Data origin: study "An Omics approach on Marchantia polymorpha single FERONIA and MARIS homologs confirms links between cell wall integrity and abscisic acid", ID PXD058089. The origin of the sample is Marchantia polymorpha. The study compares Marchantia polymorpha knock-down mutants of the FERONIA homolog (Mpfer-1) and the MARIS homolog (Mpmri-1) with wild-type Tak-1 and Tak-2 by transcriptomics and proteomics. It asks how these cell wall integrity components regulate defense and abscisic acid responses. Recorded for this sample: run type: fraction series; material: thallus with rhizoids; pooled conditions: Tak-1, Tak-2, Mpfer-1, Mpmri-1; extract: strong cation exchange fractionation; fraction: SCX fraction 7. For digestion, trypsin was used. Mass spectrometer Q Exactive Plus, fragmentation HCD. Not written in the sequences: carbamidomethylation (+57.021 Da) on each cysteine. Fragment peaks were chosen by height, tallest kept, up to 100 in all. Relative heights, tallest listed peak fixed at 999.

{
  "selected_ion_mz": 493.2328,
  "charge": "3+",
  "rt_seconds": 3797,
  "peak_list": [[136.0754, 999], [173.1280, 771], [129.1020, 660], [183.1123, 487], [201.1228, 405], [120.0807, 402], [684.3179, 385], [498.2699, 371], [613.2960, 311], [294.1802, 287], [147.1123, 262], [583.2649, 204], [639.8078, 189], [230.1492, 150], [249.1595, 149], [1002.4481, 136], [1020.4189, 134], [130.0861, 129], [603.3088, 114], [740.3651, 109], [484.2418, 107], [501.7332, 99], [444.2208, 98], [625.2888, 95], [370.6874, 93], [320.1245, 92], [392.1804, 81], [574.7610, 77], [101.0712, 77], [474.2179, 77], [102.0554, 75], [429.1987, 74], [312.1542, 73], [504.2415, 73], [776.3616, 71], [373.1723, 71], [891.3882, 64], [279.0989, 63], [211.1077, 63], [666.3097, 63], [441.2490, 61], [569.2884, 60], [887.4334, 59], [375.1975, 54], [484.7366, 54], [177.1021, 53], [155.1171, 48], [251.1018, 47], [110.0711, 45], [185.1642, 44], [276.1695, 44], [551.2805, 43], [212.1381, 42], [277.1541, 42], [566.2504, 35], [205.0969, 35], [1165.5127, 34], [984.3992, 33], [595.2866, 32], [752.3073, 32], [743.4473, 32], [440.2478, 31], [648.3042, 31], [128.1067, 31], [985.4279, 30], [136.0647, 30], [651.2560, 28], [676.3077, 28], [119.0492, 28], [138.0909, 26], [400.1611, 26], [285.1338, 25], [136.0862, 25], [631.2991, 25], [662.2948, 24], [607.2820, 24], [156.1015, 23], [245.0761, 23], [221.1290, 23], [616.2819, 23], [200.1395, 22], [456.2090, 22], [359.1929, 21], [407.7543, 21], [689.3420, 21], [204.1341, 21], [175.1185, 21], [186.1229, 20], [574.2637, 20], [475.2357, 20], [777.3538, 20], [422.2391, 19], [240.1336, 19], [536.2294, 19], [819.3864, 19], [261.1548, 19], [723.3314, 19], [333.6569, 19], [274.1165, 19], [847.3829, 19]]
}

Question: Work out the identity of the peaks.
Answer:
- 102.0554: a1
- 120.0807: immonium F
- 129.1020: y1-H2O
- 130.0861: y1-NH3
- 136.0754: immonium Y
- 147.1123: y1
- 177.1021: internal GF-CO
- 201.1228: a2
- 205.0969: internal GF
- 211.1077: b2-H2O
- 212.1381: internal TK-H2O
- 221.1290: y3 2+
- 230.1492: internal TK
- 245.0761: internal ED
- 251.1018: internal DY-CO
- 276.1695: y2-H2O
- 277.1541: y2-NH3
- 279.0989: internal DY
- 294.1802: y2
- 312.1542: b3-H2O
- 320.1245: internal N(+0.98)GF
- 359.1929: internal TKE
- 373.1723: internal KED
- 440.2478: b4-H2O
- 441.2490: y3
- 474.2179: internal TKED
- 498.2699: y4
- 566.2504: y9-NH3 2+
- 569.2884: b5-H2O
- 574.7610: y9 2+
- 613.2960: y5
- 616.2819: y10-H2O 2+
- 625.2888: y10 2+
- 666.3097: y11-NH3 2+
- 684.3179: b6-H2O
- 776.3616: y6
- 847.3829: b7-H2O
- 891.3882: y7
- 1020.4189: y8

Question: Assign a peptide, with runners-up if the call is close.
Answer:
1. EVTKEDYN(+0.98)GFFK: firm, 99%

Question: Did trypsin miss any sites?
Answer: 1, on the C-terminal side of K4.